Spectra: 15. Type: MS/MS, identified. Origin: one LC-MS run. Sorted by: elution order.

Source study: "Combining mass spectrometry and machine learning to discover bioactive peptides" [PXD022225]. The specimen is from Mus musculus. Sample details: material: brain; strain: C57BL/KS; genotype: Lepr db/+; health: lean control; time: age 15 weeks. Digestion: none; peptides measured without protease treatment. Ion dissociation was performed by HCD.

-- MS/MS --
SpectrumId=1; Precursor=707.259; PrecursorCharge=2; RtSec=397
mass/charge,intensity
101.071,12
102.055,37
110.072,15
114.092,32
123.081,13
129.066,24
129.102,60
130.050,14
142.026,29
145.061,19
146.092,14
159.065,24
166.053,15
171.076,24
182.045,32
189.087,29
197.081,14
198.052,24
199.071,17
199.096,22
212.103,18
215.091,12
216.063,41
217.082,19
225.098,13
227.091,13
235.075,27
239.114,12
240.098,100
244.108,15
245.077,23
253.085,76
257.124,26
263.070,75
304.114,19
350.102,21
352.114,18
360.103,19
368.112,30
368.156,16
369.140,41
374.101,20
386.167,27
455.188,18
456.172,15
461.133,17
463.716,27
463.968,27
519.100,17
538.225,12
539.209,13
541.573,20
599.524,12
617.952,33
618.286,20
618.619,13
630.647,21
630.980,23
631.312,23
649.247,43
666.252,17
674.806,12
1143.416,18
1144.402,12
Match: QQESTNNDEDM[Oxidation]S (0.90)
Mods: oxidation on M11; Calculated mass: 1412.4998 Da; Intensity explained: 35%; Taxon: Mus musculus; Order not fixed by the main ion series: S4-E9, M11-S12
Peak labels:
253.09 y2
368.11 y3
257.12 b2
386.17 b3
189.09 y2-64
235.08 y2-18
304.11 y3-64
350.10 y3-18
239.11 b2-18
240.10 b2-17
368.16 b3-18
369.14 b3-17
455.19 b4-18
456.17 b4-17
1143.42 b10-18
1144.40 b10-17
101.07 a1
360.10 internal DED
102.06 Imm-E

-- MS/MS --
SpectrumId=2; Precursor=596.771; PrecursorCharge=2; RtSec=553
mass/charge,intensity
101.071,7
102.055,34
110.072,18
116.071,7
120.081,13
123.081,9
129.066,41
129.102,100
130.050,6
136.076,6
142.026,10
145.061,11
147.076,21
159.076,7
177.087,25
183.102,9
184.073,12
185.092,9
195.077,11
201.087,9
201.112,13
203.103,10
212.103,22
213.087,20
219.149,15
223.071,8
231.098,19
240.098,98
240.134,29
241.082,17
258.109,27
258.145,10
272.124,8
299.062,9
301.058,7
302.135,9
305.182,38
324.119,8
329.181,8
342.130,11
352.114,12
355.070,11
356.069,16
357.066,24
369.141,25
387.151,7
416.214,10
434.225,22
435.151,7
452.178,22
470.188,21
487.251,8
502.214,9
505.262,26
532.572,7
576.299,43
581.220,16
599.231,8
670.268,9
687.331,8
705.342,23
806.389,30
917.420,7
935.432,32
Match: EQETEAAEKSA (0.99)
Mods: none; Calculated mass: 1191.5255 Da; Intensity explained: 57%; Taxon: Mus musculus; Order not fixed by the main ion series: E1-Q2, S10-A11
Peak labels:
177.09 y2
305.18 y3
434.23 y4
505.26 y5
576.30 y6
705.34 y7
806.39 y8
935.43 y9
258.11 b2
387.15 b3
159.08 y2-18
416.21 y4-18
487.25 y5-18
687.33 y7-18
917.42 y9-18
240.10 b2-18
241.08 b2-17
369.14 b3-18
470.19 b4-18
599.23 b5-18
670.27 b6-18
102.06 a1
201.09 internal EA
203.10 internal ET-28
213.09 internal ET-18
231.10 internal ET
240.13 internal EK-18
258.15 internal EK
272.12 internal EAA
302.14 internal TEA
329.18 internal AEK
101.07 Imm-Q

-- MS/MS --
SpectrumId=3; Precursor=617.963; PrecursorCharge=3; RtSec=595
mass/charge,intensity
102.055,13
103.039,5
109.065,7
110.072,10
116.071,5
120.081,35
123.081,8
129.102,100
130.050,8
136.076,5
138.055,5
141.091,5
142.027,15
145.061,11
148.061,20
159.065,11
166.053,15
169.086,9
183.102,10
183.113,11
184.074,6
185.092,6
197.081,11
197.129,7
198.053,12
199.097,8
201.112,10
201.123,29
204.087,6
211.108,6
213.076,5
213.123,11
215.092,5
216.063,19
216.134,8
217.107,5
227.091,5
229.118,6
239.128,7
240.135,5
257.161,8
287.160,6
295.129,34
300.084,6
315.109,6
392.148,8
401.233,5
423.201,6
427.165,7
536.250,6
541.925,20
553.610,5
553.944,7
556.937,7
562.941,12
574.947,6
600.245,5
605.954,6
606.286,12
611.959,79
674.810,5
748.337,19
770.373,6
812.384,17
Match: EVKGEEKGENQNSKFE (0.90)
Mods: none; Calculated mass: 1850.8646 Da; Intensity explained: 40%; Taxon: Mus musculus; Order not fixed by the main ion series: G4-K14
Peak labels:
148.06 y1
295.13 y2
748.34 y13^2
812.38 y14^2
541.93 y14^3
574.95 y15^3
229.12 b2
130.05 y1-18
606.29 y5-18
211.11 b2-18
770.37 b14-18^2
102.06 a1
201.12 a2
611.96 parent-18^3
120.08 Imm-F

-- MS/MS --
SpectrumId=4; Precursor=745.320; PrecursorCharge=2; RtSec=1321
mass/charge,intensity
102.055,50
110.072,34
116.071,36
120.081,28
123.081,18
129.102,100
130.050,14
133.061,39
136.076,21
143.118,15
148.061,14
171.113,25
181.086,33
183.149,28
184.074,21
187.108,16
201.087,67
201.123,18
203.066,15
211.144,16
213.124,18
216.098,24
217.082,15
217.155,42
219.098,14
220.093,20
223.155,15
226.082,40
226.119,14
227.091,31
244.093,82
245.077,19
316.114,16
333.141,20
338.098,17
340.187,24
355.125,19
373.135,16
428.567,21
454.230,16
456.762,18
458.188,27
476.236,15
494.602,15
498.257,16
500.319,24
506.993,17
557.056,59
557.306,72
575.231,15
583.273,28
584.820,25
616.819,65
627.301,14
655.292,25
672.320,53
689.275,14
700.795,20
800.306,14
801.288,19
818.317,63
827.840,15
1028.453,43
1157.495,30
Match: DDKSENEPIENEA (0.99)
Mods: none; Calculated mass: 1488.6216 Da; Intensity explained: 34%; Taxon: Mus musculus; Order not fixed by the main ion series: D1-E5
Peak labels:
219.10 y2
333.14 y3
672.32 y6
575.23 b5
689.28 b6
818.32 b7
458.19 b8^2
1028.45 b9
1157.50 b10
700.80 b12^2
201.09 y2-18
316.11 y3-17
655.29 y6-17
800.31 b7-18
801.29 b7-17
203.07 a2
340.19 internal EPI
355.13 internal ENE-18
373.14 internal ENE
454.23 internal NEPI
583.27 internal PIENE
102.06 Imm-E

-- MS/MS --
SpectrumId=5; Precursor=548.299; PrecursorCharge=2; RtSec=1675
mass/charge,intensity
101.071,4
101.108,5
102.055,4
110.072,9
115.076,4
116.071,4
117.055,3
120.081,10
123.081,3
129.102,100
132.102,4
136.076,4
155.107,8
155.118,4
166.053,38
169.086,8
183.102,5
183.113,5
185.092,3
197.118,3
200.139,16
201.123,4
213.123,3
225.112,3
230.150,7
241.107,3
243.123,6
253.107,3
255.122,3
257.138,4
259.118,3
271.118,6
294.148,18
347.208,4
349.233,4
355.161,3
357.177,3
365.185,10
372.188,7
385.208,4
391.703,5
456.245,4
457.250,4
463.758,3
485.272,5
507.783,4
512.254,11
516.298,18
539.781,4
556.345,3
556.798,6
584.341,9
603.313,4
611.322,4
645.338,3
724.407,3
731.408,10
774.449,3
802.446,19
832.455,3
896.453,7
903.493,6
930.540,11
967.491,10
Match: KAGDLVFAKM[Oxidation] (0.99)
Mods: oxidation on M10; Calculated mass: 1094.5794 Da; Intensity explained: 52%; Taxon: Mus musculus; Order not fixed by the main ion series: G3-D4
Peak labels:
166.05 y1
294.15 y2
365.19 y3
512.25 y4
611.32 y5
724.41 y6
896.45 y8
967.49 y9
200.14 b2
372.19 b4
485.27 b5
584.34 b6
731.41 b7
802.45 b8
930.54 b9
102.06 y1-64
230.15 y2-64
832.46 y8-64
903.49 y9-64
183.11 b2-17
355.16 b4-17
101.11 a1
556.35 a6
774.45 a8
516.30 parent-64^2
539.78 parent-17^2
347.21 internal FAK
357.18 internal AGDL
385.21 internal GDLV
120.08 Imm-F

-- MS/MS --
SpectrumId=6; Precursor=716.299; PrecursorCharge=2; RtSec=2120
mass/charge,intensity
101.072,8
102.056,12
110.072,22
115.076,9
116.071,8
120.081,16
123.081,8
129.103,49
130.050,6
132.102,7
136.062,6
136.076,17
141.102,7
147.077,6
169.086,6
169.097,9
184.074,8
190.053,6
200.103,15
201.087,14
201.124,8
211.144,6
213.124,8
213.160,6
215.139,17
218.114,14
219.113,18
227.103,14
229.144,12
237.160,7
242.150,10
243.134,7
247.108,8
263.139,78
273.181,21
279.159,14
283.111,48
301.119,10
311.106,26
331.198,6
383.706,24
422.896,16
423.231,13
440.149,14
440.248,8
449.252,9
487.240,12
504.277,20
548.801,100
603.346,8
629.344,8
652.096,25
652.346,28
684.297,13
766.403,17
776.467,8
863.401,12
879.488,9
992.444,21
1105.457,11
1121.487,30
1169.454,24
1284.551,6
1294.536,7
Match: M[Oxidation]YEENSRENPF (0.99)
Mods: oxidation on M1; Calculated mass: 1430.5772 Da; Intensity explained: 33%; Taxon: Mus musculus; Order not fixed by the main ion series: N5-N9, P10-F11
Peak labels:
263.14 y2
863.40 y7
992.44 y8
1121.49 y9
1284.55 y10
311.11 b2
440.15 b3
1169.45 b9
247.11 b2-64
1105.46 b9-64
283.11 a2
684.30 parent-64^2
102.06 Imm-E
120.08 Imm-F
136.08 Imm-Y

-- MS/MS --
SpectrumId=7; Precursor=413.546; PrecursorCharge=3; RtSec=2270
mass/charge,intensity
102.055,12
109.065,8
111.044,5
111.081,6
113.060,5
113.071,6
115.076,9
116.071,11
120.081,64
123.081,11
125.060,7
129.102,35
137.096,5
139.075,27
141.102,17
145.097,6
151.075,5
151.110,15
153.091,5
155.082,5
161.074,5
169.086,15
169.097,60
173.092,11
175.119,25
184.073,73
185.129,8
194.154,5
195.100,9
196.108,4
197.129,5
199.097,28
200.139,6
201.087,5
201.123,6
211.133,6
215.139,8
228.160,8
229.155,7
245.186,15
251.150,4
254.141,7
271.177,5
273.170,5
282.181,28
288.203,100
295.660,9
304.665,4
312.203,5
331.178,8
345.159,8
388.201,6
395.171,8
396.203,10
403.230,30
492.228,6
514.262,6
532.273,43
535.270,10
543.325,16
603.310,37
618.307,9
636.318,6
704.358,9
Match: AKGMFTAEDLR (0.99)
Mods: none; Calculated mass: 1237.6125 Da; Intensity explained: 39%; Taxon: Mus musculus; Order not fixed by the main ion series: A1-K2, G3-M4
Peak labels:
175.12 y1
288.20 y2
403.23 y3
532.27 y4
603.31 y5
704.36 y6
200.14 b2
388.20 b4
535.27 b5
636.32 b6
271.18 y2-17
514.26 y4-18
120.08 b3-18^2
618.31 b6-18
102.06 Imm-E

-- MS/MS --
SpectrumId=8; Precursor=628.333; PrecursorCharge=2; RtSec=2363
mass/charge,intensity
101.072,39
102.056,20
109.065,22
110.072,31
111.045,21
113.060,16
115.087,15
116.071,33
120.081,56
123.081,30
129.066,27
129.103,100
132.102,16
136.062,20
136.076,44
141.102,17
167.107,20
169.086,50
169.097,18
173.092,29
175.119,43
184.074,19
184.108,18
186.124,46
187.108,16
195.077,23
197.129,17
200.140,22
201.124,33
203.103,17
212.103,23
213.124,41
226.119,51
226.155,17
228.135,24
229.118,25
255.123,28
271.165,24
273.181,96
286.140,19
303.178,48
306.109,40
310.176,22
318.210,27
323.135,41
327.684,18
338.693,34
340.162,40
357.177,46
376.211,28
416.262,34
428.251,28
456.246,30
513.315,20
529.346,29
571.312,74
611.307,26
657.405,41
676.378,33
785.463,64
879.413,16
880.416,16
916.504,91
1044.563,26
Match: NPQMQQLIQR (0.99)
Mods: none; Calculated mass: 1254.6503 Da; Intensity explained: 30%; Order not fixed by the main ion series: none
Peak labels:
175.12 y1
303.18 y2
416.26 y3
529.35 y4
657.41 y5
785.46 y6
916.50 y7
1044.56 y8
571.31 y9^2
212.10 b2
340.16 b3
195.08 b2-17
323.14 b3-17
184.11 a2
101.07 Imm-Q

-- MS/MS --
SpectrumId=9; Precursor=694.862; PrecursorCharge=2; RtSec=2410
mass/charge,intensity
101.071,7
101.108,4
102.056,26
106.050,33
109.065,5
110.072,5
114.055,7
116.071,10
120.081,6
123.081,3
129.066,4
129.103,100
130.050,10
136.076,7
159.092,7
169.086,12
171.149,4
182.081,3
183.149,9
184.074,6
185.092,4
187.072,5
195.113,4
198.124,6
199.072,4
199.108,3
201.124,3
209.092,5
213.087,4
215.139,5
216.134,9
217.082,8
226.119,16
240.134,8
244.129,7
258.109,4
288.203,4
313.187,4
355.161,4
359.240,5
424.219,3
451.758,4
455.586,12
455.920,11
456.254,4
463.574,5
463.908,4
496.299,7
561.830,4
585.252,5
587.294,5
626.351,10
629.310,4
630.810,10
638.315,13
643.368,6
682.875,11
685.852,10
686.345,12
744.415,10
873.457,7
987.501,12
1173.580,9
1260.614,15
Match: KSWNETFHARL (0.99)
Mods: none; Calculated mass: 1387.6997 Da; Intensity explained: 32%; Taxon: Mus musculus; Order not fixed by the main ion series: none
Peak labels:
288.20 y2
359.24 y3
496.30 y4
643.37 y5
744.42 y6
873.46 y7
987.50 y8
1173.58 y9
587.29 y9^2
1260.61 y10
630.81 y10^2
216.13 b2
629.31 b10^2
198.12 b2-18
199.11 b2-17
101.11 a1
685.85 parent-18^2
686.35 parent-17^2
102.06 Imm-E
110.07 Imm-H
120.08 Imm-F
159.09 Imm-W

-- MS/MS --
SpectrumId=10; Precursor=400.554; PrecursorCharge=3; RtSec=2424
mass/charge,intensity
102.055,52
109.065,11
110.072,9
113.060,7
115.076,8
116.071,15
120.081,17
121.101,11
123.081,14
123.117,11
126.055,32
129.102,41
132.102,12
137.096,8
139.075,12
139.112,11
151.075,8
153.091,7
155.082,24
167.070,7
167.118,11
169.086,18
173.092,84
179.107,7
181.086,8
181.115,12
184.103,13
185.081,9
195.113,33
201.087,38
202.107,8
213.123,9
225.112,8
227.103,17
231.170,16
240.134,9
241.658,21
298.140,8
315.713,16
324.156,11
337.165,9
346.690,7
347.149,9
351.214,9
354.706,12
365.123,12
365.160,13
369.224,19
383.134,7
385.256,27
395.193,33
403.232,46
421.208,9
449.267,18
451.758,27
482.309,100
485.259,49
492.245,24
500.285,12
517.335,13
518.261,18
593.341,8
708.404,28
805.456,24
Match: AEPPPPEPPRI (0.99)
Mods: none; Calculated mass: 1198.6346 Da; Intensity explained: 55%; Taxon: Mus musculus; Order not fixed by the main ion series: A1-E2, P6-E7, P9-R10
Peak labels:
132.10 y1
385.26 y3
482.31 y4
241.66 y4^2
708.40 y6
354.71 y6^2
805.46 y7
403.23 y7^2
451.76 y8^2
500.29 y9^2
201.09 b2
298.14 b3
395.19 b4
492.25 b5
593.34 y5-18
173.09 a2
167.12 internal PP-28
195.11 internal PP
227.10 internal EP
324.16 internal EPP
351.21 internal PPR
421.21 internal EPPP
518.26 internal PPPPE
102.06 Imm-E

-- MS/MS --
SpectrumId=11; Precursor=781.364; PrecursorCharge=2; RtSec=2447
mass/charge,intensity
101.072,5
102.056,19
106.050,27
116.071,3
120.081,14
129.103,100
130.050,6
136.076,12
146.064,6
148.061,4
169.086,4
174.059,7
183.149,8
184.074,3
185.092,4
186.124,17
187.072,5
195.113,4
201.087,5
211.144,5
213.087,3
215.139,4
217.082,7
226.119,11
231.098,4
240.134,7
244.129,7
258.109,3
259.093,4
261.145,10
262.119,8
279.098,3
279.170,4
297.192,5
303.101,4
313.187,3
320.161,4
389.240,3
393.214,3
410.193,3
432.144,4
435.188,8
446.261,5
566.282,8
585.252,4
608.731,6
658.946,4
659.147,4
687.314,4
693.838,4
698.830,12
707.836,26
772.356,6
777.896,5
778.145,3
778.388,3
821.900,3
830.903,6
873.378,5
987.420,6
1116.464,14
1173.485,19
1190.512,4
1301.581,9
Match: [Acetyl]-MEEVRGENEGKLE (0.99)
Mods: acetylation on the N-terminus; Calculated mass: 1560.7090 Da; Intensity explained: 32%; Order not fixed by the main ion series: V4-R5, G6-E7
Peak labels:
148.06 y1
261.15 y2
389.24 y3
446.26 y4
174.06 b1
303.10 b2
432.14 b3
687.31 b5
873.38 b7
987.42 b8
1116.46 b9
1173.49 b10
1301.58 b11
707.84 b12^2
130.05 y1-18
698.83 b12-18^2
146.06 a1
772.36 parent-18^2
102.06 Imm-E

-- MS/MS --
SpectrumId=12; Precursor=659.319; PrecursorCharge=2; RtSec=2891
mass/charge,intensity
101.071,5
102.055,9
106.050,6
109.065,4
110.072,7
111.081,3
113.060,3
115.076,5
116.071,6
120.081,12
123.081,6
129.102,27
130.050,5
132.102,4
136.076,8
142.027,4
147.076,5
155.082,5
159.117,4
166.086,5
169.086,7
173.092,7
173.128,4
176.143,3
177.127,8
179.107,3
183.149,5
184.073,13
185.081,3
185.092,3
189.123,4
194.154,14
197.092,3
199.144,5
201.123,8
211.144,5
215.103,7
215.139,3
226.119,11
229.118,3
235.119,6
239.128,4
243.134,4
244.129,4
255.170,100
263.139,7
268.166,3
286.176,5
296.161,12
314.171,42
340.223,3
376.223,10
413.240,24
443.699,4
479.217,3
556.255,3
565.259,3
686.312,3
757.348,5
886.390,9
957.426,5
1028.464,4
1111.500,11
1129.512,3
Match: [Acetyl]-SAEREAAEAATVA (0.90)
Mods: acetylation on the N-terminus; Calculated mass: 1316.6208 Da; Intensity explained: 15%; Taxon: Mus musculus; Order not fixed by the main ion series: A2-A6, V12-A13
Peak labels:
189.12 y2
130.05 b1
686.31 b6
757.35 b7
886.39 b8
443.70 b8^2
957.43 b9
479.22 b9^2
1028.46 b10
1129.51 b11
565.26 b11^2
1111.50 b11-18
556.26 b11-18^2
102.06 a1
173.09 a2

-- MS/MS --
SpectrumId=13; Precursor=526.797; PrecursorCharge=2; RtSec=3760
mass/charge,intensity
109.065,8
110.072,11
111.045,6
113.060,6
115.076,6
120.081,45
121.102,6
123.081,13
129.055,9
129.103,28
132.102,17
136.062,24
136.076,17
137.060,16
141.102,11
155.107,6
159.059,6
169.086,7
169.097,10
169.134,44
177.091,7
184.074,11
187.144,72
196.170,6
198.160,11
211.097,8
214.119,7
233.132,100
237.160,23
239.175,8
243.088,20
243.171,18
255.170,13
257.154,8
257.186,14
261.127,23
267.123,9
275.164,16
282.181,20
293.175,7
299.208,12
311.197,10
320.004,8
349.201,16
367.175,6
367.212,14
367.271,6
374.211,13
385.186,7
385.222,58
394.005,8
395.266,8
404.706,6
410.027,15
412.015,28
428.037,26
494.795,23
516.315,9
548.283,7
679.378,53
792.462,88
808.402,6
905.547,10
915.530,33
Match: M[Oxidation]IIYRDLI (0.99)
Mods: oxidation on M1; Calculated mass: 1051.5736 Da; Intensity explained: 37%; Taxon: Mus musculus; Order not fixed by the main ion series: R5-D6
Peak labels:
132.10 y1
516.32 y4
679.38 y5
792.46 y6
905.55 y7
261.13 b2
374.21 b3
808.40 b6
404.71 b6^2
233.13 a2
494.80 parent-64^2
385.22 internal RDL
548.28 internal IYRD
136.08 Imm-Y

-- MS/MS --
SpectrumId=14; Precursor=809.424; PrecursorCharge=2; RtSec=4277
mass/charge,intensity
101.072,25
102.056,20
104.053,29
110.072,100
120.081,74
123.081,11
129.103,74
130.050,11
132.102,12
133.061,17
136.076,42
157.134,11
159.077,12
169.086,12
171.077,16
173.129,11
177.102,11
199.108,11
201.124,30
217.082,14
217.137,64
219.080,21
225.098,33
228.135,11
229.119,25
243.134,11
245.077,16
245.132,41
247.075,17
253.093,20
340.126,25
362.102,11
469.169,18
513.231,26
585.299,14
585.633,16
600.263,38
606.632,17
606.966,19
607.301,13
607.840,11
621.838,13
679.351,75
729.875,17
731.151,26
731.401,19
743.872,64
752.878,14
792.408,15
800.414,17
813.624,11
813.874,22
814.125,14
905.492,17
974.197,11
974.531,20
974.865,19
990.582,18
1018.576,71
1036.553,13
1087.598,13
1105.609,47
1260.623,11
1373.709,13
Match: MIIYRDLISHDEL (0.99)
Mods: none; Calculated mass: 1616.8232 Da; Intensity explained: 60%; Taxon: Mus musculus; Order not fixed by the main ion series: M1-I2, Y4-D6
Peak labels:
132.10 y1
513.23 y4
600.26 y5
1260.62 y10
1373.71 y11
245.13 b2
792.41 b6
905.49 b7
1018.58 b8
1105.61 b9
621.84 b10^2
679.35 b11^2
743.87 b12^2
243.13 y2-18
1087.60 b9-18
217.14 a2
990.58 a8
800.41 parent-18^2
173.13 internal IS-28
201.12 internal IS
217.08 internal DE-28
225.10 internal SH
229.12 internal DL
245.08 internal DE
253.09 internal HD
340.13 internal SHD
469.17 internal SHDE
102.06 Imm-E
104.05 Imm-M
110.07 Imm-H
136.08 Imm-Y

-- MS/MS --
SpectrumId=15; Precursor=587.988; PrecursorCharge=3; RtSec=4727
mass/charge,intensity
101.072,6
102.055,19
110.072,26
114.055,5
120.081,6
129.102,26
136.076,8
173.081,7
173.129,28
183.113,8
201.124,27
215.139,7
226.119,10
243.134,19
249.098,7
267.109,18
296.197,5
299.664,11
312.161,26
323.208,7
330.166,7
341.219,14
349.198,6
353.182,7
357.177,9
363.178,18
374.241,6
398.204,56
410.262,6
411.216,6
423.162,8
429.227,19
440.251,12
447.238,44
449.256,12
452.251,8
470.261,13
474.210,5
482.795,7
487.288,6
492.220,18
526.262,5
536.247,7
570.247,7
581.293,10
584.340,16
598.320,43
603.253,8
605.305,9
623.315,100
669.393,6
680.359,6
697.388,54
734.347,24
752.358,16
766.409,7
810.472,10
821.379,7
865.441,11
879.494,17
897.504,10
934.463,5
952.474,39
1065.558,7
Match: [Acetyl]-AKVEQVLSLEPQHEL (0.99)
Mods: acetylation on the N-terminus; Calculated mass: 1760.9309 Da; Intensity explained: 77%; Taxon: Mus musculus; Order not fixed by the main ion series: K2-V3, H13-L15
Peak labels:
398.20 y3
526.26 y4
623.32 y5
312.16 y5^2
752.36 y6
865.44 y7
952.47 y8
1065.56 y9
114.06 b1
341.22 b3
470.26 b4
598.32 b5
299.66 b5^2
697.39 b6
349.20 b6^2
810.47 b7
897.50 b8
449.26 b8^2
243.13 y2-18
605.31 y5-18
734.35 y6-18
934.46 y8-18
323.21 b3-18
452.25 b4-18
581.29 b5-17
680.36 b6-17
879.49 b8-18
440.25 b8-18^2
669.39 a6
173.13 internal LS-28
183.11 internal LS-18
201.12 internal LS
226.12 internal PQ
249.10 internal HE-18
267.11 internal HE
330.17 internal SLE
357.18 internal VEQ
363.18 internal PQH
492.22 internal EPQH
101.07 Imm-Q
102.06 Imm-E
110.07 Imm-H